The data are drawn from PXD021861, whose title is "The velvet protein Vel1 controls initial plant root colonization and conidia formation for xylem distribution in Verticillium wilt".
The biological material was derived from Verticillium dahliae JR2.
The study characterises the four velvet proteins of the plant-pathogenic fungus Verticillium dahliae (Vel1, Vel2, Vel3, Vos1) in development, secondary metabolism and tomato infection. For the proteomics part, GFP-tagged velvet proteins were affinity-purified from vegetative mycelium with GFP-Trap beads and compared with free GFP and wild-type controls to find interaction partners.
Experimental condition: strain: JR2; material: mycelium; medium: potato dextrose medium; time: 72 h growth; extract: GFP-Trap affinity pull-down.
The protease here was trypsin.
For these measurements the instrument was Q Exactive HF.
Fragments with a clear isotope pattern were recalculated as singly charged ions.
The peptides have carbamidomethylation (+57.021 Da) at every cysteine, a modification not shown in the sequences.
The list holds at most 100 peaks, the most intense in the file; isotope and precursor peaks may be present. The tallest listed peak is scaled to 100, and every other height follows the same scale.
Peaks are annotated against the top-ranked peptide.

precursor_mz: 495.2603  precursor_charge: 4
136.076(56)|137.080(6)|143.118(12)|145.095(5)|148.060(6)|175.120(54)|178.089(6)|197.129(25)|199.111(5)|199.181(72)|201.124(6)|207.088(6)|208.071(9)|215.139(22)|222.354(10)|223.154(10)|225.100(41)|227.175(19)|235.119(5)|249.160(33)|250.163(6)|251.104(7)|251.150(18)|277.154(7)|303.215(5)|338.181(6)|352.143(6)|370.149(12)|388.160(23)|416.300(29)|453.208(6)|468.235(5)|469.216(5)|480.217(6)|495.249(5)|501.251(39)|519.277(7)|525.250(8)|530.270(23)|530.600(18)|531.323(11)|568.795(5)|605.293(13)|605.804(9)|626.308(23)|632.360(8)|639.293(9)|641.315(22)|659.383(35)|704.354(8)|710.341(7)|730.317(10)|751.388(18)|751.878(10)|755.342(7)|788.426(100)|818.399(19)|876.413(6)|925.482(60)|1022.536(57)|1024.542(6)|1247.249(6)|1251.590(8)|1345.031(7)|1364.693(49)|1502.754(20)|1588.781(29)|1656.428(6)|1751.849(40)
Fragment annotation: 175.120: y1 | 303.215: y2 | 416.300: y3 | 531.323: y4 | 659.383: y5 | 788.426: y6 | 925.482: y7 | 1022.536: y8 | 568.795: y9(2+) | 1251.590: y10 | 626.308: y10(2+) | 1364.693: y11 | 751.388: y12(2+) | 501.251: y12(3+) | 1588.781: y13 | 530.270: y13(3+) | 1751.849: y14 | 876.413: y14(2+) | 227.175: b2 | 199.181: a2 | 207.088: internal SH-H2O | 223.154: internal HL-CO | 225.100: internal SH | 235.119: internal PH | 249.160: internal LY-CO | 251.104: internal YS | 251.150: internal HL | 277.154: internal LY | 338.181: internal SHL | 370.149: internal YSH-H2O | 388.160: internal YSH | 453.208: internal SHLD | 480.217: internal HLDN | 136.076: immonium Y | 137.080: immonium Y iso1 | 250.163: internal LY-CO iso1 | 530.600: y13(3+) iso1
Peptide: ILYSHLDNPHEQDIKR
Estimated confidence: near certain
Chemical formula: C87H136N26O27
Precursor error: +2.7 ppm
Share of listed intensity explained: 75%
Precursor neutral mass: 1977.012 Da